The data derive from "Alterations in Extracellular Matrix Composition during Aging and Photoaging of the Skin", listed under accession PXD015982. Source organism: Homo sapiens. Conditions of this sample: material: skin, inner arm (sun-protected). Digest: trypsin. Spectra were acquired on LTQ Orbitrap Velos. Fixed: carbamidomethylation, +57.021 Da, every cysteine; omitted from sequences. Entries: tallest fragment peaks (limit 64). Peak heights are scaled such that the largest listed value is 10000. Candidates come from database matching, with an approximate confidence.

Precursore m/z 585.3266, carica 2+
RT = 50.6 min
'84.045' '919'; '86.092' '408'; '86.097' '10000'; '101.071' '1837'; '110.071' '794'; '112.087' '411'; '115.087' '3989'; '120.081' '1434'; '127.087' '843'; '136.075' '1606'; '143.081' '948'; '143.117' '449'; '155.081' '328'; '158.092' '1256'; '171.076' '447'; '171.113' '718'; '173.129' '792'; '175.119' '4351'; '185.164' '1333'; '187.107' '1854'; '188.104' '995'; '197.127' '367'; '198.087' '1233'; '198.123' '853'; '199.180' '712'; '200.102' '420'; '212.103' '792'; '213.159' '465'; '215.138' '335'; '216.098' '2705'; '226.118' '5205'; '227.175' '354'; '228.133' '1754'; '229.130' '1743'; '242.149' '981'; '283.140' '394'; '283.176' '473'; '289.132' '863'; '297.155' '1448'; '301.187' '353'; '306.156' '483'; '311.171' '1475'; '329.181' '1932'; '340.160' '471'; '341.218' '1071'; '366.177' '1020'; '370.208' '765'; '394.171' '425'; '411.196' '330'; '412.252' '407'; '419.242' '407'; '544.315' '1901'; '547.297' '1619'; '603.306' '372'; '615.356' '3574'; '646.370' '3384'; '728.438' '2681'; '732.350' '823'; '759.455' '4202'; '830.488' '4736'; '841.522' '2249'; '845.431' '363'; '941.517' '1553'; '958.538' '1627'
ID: GGPQALVQIMR
Estimated confidence: confident, 99%
Molecular formula: C50H88N16O14S
Theoretical neutral mass: 1168.6387 Da
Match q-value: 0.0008
Taxon: Homo sapiens
Neutral mass: 1168.639 Da
Matched peaks: 84.045 is imm(Q-17) | 86.097 is imm(L/I) | 101.071 is imm(Q) | 112.087 is imm(R-17) | 158.092 is y1-17 | 175.119 is y1 | 212.103 is b3 | 283.140 is internal GPQ | 289.132 is y2-17 | 297.155 is internal PQA | 306.156 is y2 | 340.160 is b4 | 341.218 is internal LVQ | 394.171 is b5-17 | 411.196 is b5 | 412.252 is internal QALV | 419.242 is y3 | 547.297 is y4 | 646.370 is y5 | 759.455 is y6 | 830.488 is y7 | 941.517 is y8-17 | 958.538 is y8